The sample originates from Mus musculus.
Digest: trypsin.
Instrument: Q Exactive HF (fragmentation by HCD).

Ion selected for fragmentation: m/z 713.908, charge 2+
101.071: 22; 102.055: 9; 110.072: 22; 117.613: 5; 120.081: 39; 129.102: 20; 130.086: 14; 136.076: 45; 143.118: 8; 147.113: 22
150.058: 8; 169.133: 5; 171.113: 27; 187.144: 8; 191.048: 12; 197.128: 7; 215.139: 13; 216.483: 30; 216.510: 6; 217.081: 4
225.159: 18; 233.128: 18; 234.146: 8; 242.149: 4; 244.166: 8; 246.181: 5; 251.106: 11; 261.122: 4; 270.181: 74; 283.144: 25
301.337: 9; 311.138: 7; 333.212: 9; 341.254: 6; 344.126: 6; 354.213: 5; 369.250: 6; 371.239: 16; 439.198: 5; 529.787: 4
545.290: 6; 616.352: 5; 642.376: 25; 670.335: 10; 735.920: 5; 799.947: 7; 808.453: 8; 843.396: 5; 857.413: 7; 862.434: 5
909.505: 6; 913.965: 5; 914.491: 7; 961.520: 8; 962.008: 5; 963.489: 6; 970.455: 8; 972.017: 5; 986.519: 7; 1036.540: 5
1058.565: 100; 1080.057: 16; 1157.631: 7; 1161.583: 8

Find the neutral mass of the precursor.
1425.801 Da; that is (m/z − 1.00728) times 2.

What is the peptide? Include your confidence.
GLVVPVIRNVETM
Assignment confidence: very strong, 99%

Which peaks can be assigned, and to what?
{"102.055": "imm. E", "143.118": "a2+", "150.058": "y1+", "171.113": "b2+", "251.106": "y2+", "270.181": "b3+", "341.254": "a4+", "369.250": "b4+", "529.787": "y9++", "961.520": "y8+", "1058.565": "y9+", "1157.631": "y10+"}

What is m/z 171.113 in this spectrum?
Identity of m/z 171.113: b2+ - the first 2 residues (GL), charge 1+.